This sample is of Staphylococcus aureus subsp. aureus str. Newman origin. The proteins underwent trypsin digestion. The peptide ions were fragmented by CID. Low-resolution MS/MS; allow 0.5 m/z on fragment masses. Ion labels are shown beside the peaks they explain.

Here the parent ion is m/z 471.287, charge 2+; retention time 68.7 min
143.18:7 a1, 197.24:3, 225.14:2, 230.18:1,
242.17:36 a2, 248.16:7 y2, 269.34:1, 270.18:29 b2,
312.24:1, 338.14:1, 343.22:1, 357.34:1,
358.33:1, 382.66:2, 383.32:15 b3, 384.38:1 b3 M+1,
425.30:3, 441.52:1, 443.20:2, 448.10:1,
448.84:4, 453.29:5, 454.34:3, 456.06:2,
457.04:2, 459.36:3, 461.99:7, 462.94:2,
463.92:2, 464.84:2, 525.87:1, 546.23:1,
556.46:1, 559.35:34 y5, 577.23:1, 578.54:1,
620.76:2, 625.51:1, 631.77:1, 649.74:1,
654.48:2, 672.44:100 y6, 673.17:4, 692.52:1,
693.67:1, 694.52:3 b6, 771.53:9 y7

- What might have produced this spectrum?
  [+57.0215]-IVLPVDTK
Reliability: fairly high, 85%

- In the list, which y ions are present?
  y2, y5, y6 and y7.

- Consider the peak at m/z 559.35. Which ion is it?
  Peak m/z 559.35 -> y5: the last 5 residues (PVDTK), charge 1+.